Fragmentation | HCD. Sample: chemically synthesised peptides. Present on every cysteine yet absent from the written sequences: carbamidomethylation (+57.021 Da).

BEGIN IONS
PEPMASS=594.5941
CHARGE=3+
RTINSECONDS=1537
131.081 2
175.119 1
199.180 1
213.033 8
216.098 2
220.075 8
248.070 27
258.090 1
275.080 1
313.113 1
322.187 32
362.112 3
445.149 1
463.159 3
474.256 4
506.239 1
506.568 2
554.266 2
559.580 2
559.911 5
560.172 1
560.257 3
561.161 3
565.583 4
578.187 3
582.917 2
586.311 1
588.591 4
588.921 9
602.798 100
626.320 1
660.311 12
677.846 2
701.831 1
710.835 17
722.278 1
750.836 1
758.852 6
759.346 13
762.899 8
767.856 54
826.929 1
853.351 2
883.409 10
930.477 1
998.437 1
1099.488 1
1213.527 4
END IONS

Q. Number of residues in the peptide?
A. 15 amino acid residues.

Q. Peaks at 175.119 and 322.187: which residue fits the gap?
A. The gap equals 147.068 and corresponds to phenylalanine (F), which has a residue mass of 147.068.

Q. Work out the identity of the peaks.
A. 175.119 is y1; 322.187 is y2; 474.256 is y8^2; 554.266 is y9^2; 602.798 is y10^2; 660.311 is y11^2; 710.835 is y12^2; 767.856 is y13^2; 565.583 is y14^3; 248.070 is b2; 362.112 is b3; 463.159 is b4; 578.187 is b5; 930.477 is y8-NH3; 701.831 is y12-H2O^2; 758.852 is y13-H2O^2; 759.346 is y13-NH3^2; 445.149 is b4-H2O; 560.172 is b5-H2O; 561.161 is b5-NH3; 722.278 is b13-NH3^2; 220.075 is a2; 588.591 is parent-H2O^3; 588.921 is parent-NH3^3; 216.098 is NT internal; 258.090 is PC internal; 275.080 is CN internal; 506.239 is SRDF internal; 626.320 is PLGSRD internal

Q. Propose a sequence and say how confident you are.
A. SCNTDPCPLGSRDFR
ID confidence: 0.99